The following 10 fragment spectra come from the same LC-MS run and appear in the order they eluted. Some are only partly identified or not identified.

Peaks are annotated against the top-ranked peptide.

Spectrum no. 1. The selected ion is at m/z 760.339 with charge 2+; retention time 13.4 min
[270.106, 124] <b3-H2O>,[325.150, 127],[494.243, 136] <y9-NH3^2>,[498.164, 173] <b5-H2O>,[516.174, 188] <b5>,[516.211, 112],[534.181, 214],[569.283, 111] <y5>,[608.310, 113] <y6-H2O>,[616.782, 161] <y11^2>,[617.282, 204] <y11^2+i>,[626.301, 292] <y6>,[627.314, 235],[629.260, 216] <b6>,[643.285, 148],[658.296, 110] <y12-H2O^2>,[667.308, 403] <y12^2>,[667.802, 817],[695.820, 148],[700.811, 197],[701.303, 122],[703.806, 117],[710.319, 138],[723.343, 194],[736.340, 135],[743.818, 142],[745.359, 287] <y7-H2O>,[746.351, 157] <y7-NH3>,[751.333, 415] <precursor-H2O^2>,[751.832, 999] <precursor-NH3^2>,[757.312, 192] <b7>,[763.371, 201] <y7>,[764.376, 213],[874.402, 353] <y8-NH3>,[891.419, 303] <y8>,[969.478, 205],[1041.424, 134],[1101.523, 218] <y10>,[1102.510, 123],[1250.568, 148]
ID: GETMD[-18.0106]LQHGSSFTK [doubtful]
Neutral mass: 1518.663 Da

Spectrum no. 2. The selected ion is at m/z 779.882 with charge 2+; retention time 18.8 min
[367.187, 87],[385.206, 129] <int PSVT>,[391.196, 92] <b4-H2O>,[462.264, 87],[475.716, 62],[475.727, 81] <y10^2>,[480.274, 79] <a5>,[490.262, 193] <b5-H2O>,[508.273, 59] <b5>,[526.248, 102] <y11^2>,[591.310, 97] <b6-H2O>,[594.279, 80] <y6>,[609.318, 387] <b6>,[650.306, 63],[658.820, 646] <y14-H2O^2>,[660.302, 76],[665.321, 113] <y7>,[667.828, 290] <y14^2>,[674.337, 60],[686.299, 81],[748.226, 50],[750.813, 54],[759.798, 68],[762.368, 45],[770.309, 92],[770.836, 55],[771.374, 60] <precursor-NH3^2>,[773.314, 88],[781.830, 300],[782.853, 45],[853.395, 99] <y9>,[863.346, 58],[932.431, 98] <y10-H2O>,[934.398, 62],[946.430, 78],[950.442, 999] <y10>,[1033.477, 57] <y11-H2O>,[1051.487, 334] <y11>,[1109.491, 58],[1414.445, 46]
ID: [-18.0106]-ELPSVTPSTAGSSSTR [doubtful]
Neutral mass: 1557.749 Da

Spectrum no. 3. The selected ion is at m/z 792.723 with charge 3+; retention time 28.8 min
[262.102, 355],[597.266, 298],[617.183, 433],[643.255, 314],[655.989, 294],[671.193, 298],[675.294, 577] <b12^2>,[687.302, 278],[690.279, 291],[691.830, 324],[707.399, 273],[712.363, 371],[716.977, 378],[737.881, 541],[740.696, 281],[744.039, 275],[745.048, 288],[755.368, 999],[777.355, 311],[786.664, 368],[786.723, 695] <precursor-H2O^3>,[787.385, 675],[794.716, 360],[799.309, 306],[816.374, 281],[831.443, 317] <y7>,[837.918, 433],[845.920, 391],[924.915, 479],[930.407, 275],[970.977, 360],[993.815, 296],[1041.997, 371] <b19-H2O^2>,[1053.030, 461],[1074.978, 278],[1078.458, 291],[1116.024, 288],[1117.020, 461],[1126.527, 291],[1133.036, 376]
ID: LC[+57.0215]QHFEAVHSGT[-18.0106]PVTNNLLEK [doubtful] / LC[+57.0215]QHFEAVHS[-18.0106]GTPVTNNLLEK [doubtful] / LC[+57.0215]QHFE[-18.0106]AVHSGTPVTNNLLEK [doubtful]
Neutral mass: 2375.147 Da

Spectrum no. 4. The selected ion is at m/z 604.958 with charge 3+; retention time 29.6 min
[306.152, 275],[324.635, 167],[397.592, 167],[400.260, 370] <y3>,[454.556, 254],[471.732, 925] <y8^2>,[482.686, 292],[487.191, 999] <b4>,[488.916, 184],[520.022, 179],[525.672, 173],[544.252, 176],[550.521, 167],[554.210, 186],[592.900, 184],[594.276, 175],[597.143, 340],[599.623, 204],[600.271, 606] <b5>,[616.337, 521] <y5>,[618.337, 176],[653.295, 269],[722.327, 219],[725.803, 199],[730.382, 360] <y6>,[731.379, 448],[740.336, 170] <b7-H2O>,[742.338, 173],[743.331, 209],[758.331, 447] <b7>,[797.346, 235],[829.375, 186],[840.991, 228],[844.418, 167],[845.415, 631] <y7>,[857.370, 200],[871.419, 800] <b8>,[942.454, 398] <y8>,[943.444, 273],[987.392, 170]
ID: DSFHITGLPDNSEKPR [fairly confident]
Formula: C78H121N23O27
Monoisotopic mass: 1811.8802 Da
Neutral mass: 1811.852 Da
Residues the ladder does not order: D1-H4, T6-G7, S12-E13, K14-R16

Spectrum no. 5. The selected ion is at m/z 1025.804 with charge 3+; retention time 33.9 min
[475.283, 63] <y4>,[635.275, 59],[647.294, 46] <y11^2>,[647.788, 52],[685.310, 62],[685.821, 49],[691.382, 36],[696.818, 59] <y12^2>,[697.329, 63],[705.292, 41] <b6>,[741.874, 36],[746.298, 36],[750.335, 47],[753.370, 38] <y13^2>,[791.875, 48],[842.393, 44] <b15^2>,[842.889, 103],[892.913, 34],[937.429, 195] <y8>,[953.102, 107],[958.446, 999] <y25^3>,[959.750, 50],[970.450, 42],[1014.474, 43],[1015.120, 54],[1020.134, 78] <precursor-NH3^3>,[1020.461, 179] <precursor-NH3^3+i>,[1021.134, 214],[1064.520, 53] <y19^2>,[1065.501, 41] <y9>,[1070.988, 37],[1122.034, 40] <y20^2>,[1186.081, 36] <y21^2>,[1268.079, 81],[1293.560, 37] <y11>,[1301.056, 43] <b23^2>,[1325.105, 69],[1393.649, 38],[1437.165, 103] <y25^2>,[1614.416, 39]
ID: AMPQNYQDSLGHEVIVNNQC[+57.0215]STNSLQK [fairly confident]
Formula: C127H203N39O46S2
Monoisotopic mass: 3074.4186 Da
Neutral mass: 3074.390 Da
Residues the ladder does not order: A1-M2, P3-Y6, S9-V14, C20-N23, S24-K27

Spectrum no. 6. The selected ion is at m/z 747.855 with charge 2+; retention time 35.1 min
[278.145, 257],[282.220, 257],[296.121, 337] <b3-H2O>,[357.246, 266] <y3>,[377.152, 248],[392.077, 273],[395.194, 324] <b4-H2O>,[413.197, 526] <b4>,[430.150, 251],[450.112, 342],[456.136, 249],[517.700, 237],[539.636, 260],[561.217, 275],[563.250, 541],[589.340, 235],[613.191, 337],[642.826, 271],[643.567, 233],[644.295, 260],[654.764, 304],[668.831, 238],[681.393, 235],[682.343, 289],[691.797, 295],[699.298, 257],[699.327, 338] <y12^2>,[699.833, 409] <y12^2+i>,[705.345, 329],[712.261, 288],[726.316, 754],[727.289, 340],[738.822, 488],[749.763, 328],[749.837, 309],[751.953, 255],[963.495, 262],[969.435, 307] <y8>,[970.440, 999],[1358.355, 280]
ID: PDTVIHC[+57.0215]EGEPIK [tentative]
Neutral mass: 1493.695 Da

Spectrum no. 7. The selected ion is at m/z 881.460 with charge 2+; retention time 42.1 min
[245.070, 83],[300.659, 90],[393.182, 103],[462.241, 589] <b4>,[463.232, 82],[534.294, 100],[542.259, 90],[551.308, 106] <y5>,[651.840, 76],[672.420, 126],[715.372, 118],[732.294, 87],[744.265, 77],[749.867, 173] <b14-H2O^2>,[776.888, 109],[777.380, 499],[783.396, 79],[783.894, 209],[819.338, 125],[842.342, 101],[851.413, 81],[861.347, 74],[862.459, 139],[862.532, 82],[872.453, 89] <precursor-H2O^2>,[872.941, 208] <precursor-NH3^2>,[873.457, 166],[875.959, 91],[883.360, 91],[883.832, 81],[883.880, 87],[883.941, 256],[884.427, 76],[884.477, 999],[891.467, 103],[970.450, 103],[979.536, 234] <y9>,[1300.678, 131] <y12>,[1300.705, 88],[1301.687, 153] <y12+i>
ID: PVHQPHSLVSEGFTVK [tentative]
Neutral mass: 1760.905 Da

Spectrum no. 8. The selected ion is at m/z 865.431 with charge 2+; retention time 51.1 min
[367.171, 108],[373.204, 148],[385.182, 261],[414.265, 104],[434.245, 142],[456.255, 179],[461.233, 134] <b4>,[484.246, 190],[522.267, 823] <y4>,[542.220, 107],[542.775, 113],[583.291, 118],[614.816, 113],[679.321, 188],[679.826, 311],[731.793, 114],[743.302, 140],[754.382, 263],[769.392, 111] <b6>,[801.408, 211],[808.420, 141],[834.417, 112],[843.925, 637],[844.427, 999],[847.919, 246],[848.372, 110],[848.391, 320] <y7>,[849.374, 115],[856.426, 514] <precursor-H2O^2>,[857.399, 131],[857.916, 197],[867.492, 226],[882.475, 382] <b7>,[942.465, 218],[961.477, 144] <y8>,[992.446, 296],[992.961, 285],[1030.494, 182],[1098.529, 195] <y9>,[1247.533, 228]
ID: EFALK[+43.0058]HLPNDPMFK [doubtful]
Neutral mass: 1728.847 Da

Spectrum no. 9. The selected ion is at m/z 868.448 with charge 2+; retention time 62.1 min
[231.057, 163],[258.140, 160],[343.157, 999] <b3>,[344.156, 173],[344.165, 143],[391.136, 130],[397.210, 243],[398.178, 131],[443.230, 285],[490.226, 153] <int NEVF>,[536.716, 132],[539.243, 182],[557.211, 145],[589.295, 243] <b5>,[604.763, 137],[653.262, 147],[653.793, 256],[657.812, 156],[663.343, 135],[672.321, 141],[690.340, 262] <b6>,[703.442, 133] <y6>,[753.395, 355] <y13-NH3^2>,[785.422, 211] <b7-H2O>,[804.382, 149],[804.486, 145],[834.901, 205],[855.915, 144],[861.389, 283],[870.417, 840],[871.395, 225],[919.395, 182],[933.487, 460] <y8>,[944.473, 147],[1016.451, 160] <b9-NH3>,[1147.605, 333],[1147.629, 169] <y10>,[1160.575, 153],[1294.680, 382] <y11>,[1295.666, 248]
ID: VNEVFTIDDTLQTLK [leaning]
Neutral mass: 1734.881 Da

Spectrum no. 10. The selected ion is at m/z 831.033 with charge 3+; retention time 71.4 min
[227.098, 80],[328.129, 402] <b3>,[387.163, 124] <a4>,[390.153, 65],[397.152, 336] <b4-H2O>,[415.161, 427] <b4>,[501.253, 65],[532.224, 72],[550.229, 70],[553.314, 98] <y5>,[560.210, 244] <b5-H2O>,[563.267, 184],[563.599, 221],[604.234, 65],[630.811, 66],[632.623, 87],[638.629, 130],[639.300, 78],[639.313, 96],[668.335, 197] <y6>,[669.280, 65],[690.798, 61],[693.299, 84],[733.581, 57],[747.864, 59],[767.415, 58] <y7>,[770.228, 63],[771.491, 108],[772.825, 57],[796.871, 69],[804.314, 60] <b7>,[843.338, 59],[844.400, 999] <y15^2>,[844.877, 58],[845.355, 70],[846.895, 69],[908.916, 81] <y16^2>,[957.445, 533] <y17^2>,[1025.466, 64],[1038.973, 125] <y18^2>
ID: C[+39.9949]LASYPEPPGYTFEEVDALGHR [tentative]
Neutral mass: 2490.077 Da

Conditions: The study asks how antifreeze protein III (AFP III) protects cynomolgus macaque sperm during cryopreservation. Sperm proteomes of three groups were compared: fresh sperm, sperm frozen-thawed without AFP III, and sperm frozen-thawed with 0.1 µg/ml AFP III. Washed sperm were sonicated in lysis buffer, and protein was quantified by BCA and digested with trypsin. Peptides were separated on a 25 cm C18 column with a nanoElute UHPLC and analysed label-free on a timsTOF Pro in PASEF mode. Experimental condition: organism: Macaca fascicularis; material: sperm. For digestion, trypsin was used. The instrument was timsTOF Pro.